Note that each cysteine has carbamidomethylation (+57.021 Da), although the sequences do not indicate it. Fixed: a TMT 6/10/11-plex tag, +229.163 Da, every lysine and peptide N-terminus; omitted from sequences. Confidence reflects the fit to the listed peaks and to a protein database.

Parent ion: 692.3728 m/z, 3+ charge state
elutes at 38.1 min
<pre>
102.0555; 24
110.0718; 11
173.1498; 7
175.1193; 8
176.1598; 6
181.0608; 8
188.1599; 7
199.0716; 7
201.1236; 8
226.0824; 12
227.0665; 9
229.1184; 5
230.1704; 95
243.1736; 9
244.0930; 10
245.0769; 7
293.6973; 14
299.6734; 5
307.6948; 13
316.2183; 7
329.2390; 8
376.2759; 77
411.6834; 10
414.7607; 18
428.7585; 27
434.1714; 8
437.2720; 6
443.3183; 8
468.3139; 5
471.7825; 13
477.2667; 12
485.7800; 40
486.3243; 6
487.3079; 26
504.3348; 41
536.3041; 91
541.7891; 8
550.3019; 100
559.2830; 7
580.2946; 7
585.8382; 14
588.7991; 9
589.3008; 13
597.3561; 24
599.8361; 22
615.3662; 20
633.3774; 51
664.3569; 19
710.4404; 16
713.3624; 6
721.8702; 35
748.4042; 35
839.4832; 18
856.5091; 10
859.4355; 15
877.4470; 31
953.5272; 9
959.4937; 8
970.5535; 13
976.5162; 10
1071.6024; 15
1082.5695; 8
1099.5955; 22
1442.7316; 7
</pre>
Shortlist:
  VRELENEVEN[Deamidated]EQK - 99%
Elemental formula: C82[13C]8H149N21[15N]2O32
Monoisotopic mass: 2074.0948 Da
Bonds covered: 11 of 12
From protein: Myosin-4 (Myh4, Q5SX39)
Residues: 1823-1835
Protein's organism: Mus musculus
Measured neutral mass: 2074.097 Da
Ion assignments: 376.2759 (y1); 504.3348 (y2); 633.3774 (y3); 748.4042 (y4); 877.4470 (y5); 976.5162 (y6); 329.2390 (b1); 243.1736 (b2^2+); 307.6948 (b3^2+); 856.5091 (b5); 428.7585 (b5^2+); 970.5535 (b6); 485.7800 (b6^2+); 1099.5955 (b7); 550.3019 (b7^2+); 599.8361 (b8^2+); 664.3569 (b9^2+); 1442.7316 (b10); 721.8702 (b10^2+); 486.3243 (y2-18); 487.3079 (y2-17); 615.3662 (y3-18); 859.4355 (y5-18); 959.4937 (y6-17); 468.3139 (b2-17); 597.3561 (b3-17); 710.4404 (b4-17); 839.4832 (b5-17); 953.5272 (b6-17); 477.2667 (b6-17^2+); 1082.5695 (b7-17); 541.7891 (b7-17^2+); 713.3624 (b10-17^2+); 1071.6024 (a7); 201.1236 (internal EV-28); 226.0824 (internal EN-18); 227.0665 (internal EN[Deamidated]-18); 229.1184 (internal EV); 244.0930 (internal EN); 245.0769 (internal EN[Deamidated]); 102.0555 (immonium E); 230.1704 (cleaved tag)

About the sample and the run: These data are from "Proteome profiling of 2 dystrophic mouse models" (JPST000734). The biological source of the sample is Mus musculus. Experimental condition: strain: C57BL/6 background; material: tibialis anterior muscle; health: mixed: healthy and Duchenne muscular dystrophy models; multiplexed genotypes: wild type, mdx, mdx52 (3 mice each); fraction: IEF fraction 32. Proteins were proteolysed with trypsin. Note that the data were acquired on Q Exactive with HCD fragmentation.